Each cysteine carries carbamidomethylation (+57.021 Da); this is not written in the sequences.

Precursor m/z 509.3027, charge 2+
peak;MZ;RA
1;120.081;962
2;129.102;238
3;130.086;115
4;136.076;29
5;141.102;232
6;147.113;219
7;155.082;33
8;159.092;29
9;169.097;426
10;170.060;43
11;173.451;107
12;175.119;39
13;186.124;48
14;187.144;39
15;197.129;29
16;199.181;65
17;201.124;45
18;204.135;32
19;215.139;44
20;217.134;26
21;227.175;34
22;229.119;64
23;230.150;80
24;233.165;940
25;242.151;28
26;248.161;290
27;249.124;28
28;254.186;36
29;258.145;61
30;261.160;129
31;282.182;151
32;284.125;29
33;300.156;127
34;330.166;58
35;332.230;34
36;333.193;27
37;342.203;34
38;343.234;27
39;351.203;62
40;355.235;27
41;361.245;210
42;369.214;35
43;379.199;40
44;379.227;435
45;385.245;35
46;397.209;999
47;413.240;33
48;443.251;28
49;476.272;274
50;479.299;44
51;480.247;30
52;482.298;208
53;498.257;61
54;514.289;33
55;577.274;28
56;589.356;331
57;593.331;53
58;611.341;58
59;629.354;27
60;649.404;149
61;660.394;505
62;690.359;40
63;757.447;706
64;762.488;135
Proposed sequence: IFPAIDITK
Certainty: very high, 99%
Elemental formula: C49H80N10O13; Monoisotopic mass: 1016.5906 Da; Mass error: +0.2 ppm; Matched intensity: 82%; From protein: Transcription termination factor Rho (rho, Q8RG42); Location: 344-352; Organism: Fusobacterium nucleatum; Order not fixed by the main ion series: I1-F2
Fragment assignments: immonium F = 120.081, y1-H2O = 129.102, y1-NH3 = 130.086, internal PA-CO = 141.102, y1 = 147.113, internal PA = 169.097, internal IT-CO = 187.144, internal IT-H2O = 197.129, internal ID-CO = 201.124, internal IT = 215.139, internal ID = 229.119, y2-H2O = 230.150, a2 = 233.165, y2 = 248.161, b2 = 261.160, internal PAI = 282.182, internal AID = 300.156, internal DIT = 330.166, internal IDI = 342.203, y3-H2O = 343.234, y3 = 361.245, y7²⁺ = 379.227, internal PAID = 397.209, internal AIDI = 413.240, internal IDIT = 443.251, y4 = 476.272, y5 = 589.356, internal PAIDIT = 611.341, y6 = 660.394, y7 = 757.447

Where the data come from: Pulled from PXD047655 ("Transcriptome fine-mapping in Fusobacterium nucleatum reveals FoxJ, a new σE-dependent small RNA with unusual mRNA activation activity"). Species sampled: Fusobacterium nucleatum subsp. nucleatum ATCC 23726. The sample: strain: ATCC 23726; material: cells; genome: NZ_CP028109.1. Digestion of the proteins employed trypsin. These are HCD spectra acquired on Orbitrap Fusion.